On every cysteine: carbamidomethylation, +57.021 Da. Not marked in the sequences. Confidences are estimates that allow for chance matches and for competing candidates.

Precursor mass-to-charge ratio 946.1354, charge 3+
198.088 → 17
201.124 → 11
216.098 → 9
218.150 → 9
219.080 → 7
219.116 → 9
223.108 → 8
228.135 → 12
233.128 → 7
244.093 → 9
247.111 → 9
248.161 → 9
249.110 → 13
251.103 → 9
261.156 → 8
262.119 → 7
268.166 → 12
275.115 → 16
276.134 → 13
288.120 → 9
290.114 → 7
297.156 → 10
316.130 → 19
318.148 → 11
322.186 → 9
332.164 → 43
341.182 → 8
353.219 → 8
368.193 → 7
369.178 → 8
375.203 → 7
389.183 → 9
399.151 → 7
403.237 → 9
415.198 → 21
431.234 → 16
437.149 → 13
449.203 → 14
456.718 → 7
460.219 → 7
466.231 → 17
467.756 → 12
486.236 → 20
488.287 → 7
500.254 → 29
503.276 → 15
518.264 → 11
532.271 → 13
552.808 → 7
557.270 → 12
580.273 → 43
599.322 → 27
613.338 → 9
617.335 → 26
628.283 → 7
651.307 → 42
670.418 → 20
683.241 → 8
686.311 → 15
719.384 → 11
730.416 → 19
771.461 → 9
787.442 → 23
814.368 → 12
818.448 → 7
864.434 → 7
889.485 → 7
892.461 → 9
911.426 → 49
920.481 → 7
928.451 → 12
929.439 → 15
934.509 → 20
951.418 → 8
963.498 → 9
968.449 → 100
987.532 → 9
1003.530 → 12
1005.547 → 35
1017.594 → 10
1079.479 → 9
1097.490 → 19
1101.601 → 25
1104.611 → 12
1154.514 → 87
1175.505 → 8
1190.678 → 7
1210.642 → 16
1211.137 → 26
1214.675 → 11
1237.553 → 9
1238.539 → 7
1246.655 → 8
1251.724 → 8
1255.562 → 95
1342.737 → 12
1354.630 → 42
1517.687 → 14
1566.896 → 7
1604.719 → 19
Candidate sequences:
1. LAM(+15.99)VSVLGFAVQSYVTGEGPYANW(+31.99)TK, strong
PTMs: oxidation on M3 and dioxidation on W24; Molecular formula: C129H194N30O40S; Calculated monoisotopic mass: 2835.3789 Da; Precursor mass error: +1.9 ppm; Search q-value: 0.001; From protein: Chlorophyll a-b binding protein, chloroplastic (lhcb5, Q9FEK6); Precursor neutral mass: 2835.384 Da
Explained peaks:
- 968.45: y8
- 1255.56: y11
- 1154.51: y10
- 911.43: y7
- 332.16: b3
- 580.27: y4
- 651.31: y5
- 1354.63: y12
- 1005.55: b10
- 500.25: b5-H2O
- 599.32: b6-H2O
- 617.34: b6
- 787.44: b8
- 934.51: b9
- 1097.49: y9
- 730.42: b7
- 1604.72: y14
- 198.09: int(QS-H2O)
- 466.23: y3
- 431.23: b4
- 1517.69: y13
- 449.20: y3-NH3
- 276.13: int(GFA)
- 228.14: int(VQ)
- 814.37: y6
- 268.17: b3-CH4SO
- 1104.61: b11
- 518.26: b5
- 201.12: int(VT)
- 318.15: int(AM(+15.99)V)
- 1214.68: b12-H2O
- 219.12: int(M(+15.99)V-CO)
- 248.16: y2
- 288.12: int(TGE)
- 247.11: int(M(+15.99)V)
- 244.09: int(GEG)
- 1079.48: y9-H2O
- 987.53: b10-H2O
- 1237.55: y11-H2O
- 216.10: int(QS)
- 389.18: int(GPYA)
- 403.24: a4
- 251.10: int(SY)
- 951.42: y8-NH3
- 223.11: int(SY-CO)
- 628.28: y11^2
- 219.08: int(AM(+15.99))
- 375.20: int(GFAV)
- 1238.54: y11-NH3

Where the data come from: Sample origin: Chlamydomonas reinhardtii. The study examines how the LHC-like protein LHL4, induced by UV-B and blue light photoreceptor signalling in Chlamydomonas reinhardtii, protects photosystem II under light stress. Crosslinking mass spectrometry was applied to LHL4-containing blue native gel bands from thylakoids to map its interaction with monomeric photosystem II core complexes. Protease used: trypsin. Instrument for these spectra: Orbitrap Exploris 480.